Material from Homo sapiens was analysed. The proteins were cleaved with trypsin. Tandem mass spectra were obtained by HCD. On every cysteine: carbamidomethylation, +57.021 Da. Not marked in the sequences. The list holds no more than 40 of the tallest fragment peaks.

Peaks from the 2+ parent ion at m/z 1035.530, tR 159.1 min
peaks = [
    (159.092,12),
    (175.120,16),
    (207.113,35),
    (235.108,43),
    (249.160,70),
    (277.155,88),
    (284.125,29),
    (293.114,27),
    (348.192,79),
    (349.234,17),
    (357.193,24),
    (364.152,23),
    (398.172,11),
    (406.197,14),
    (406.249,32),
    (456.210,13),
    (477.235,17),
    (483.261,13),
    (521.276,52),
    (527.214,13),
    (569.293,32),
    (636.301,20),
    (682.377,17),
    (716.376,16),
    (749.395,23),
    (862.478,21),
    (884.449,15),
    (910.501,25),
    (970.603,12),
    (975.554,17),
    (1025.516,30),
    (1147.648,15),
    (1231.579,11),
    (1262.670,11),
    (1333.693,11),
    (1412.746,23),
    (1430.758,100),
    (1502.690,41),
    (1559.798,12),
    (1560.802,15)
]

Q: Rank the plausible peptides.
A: LYAYEPADTALLLDN(deam)MKK
How sure: near certain, 99%

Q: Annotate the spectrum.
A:
m/z 406.249: y3
m/z 521.276: y4
m/z 636.301: y5
m/z 749.395: y6
m/z 862.478: y7
m/z 975.554: y8
m/z 1147.648: y10
m/z 1262.670: y11
m/z 1333.693: y12
m/z 1430.758: y13
m/z 1559.798: y14
m/z 277.155: b2
m/z 348.192: b3
m/z 1412.746: y13-H2O
m/z 249.160: a2
m/z 207.113: int(YA-CO)
m/z 235.108: int(YA)
m/z 284.125: int(PAD)
m/z 293.114: int(YE)
m/z 364.152: int(AYE)
m/z 398.172: int(YAY)
m/z 456.210: int(PADTA)
m/z 527.214: int(YAYE)
m/z 569.293: int(PADTAL)
m/z 1560.802: y14 iso1

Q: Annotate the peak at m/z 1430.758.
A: The ion y13 gives the peak at m/z 1430.758; it corresponds to the last 13 residues (PADTALLLDNMKK), charge 1+.

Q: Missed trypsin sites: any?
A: Yes, 1; the enzyme did not cut after K17.

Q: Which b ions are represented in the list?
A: b2 and b3.